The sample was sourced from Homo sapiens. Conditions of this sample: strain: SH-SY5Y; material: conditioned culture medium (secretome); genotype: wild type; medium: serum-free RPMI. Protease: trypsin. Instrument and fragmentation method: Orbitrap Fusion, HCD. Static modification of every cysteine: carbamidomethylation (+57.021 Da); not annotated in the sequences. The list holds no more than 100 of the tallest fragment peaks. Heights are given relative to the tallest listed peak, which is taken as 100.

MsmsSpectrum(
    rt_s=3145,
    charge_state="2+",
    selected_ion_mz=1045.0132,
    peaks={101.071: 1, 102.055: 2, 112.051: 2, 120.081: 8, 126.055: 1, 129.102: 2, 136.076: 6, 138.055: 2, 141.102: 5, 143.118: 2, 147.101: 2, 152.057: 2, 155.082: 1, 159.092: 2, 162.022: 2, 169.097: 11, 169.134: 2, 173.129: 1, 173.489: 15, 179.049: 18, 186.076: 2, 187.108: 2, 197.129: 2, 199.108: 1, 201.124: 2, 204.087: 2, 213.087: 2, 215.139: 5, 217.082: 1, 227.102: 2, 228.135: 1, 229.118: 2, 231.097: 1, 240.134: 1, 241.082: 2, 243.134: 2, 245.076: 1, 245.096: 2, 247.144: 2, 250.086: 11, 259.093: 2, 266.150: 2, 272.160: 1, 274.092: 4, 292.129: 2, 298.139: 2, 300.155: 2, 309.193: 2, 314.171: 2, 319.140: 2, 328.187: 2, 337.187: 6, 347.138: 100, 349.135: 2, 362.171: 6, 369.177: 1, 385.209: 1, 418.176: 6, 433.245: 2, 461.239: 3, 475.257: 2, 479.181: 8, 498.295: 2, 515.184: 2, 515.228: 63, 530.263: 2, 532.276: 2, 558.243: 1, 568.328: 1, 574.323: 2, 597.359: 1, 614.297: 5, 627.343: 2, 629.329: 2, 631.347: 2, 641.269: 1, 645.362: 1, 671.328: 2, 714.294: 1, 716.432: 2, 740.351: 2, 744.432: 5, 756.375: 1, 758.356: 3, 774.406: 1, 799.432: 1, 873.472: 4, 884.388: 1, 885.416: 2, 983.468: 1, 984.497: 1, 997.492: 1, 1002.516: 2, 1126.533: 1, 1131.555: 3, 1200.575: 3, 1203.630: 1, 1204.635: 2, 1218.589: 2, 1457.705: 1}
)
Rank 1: FVDVLGLEEESLGSVPAPAC [99%]
Mods: only the fixed ones | Precursor mass error: +1.6 ppm | Explained intensity: 73% | Backbone bonds with an ion: 17 of 19 | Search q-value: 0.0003 | Protein's organism: Homo sapiens | Residues the ladder does not order: F1-V2, G13-S14
Labelled peaks:
102.055	imm E
120.081	imm F
141.102	internal PA-CO
169.097	internal PA
169.134	internal VP-CO
173.129	internal SL-CO
179.049	y1
187.108	internal SV
197.129	internal VP
201.124	internal SL
215.139	internal LE-CO
217.082	internal ES
231.097	internal EE-CO
240.134	internal APA
241.082	internal EE-H2O
243.134	internal LE
247.144	b2
250.086	y2
259.093	internal EE
266.150	internal PAP
300.155	internal GLE
314.171	internal VDV
328.187	internal DVL
337.187	internal PAPA
347.138	y3
362.171	b3
385.209	internal DVLG
418.176	y4
433.245	a4
461.239	b4
515.228	y5
574.323	b5
614.297	y6
631.347	b6
716.432	a7
744.432	b7
758.356	y8
873.472	b8
984.497	b9-H2O
1002.516	b9
1131.555	b10
1200.575	b11-H2O
1218.589	b11
1457.705	b14-H2O